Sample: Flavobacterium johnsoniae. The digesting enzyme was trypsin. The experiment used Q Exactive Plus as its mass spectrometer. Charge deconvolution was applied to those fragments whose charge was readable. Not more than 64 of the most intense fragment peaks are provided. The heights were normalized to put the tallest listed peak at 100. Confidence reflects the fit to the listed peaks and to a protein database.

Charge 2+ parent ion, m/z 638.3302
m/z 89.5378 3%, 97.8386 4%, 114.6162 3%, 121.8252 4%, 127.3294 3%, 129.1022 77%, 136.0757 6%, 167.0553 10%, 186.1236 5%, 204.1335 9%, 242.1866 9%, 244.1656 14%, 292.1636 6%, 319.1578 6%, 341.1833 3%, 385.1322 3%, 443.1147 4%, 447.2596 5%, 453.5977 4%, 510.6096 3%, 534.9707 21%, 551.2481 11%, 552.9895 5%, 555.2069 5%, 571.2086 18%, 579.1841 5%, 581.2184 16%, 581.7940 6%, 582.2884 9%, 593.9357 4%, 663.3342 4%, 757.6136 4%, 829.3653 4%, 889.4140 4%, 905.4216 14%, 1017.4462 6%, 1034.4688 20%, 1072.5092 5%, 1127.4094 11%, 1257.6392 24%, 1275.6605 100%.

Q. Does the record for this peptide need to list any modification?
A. No, none to report.

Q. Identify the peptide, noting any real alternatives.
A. LKENQTDKDGK (99%)

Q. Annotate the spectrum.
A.
129.1022 y1-H2O
186.1236 y2-H2O
204.1335 y2
242.1866 b2
319.1578 y3
447.2596 y4
581.7940 y10 2+
663.3342 y6
905.4216 y8
1017.4462 y9-NH3
1034.4688 y9
1072.5092 b9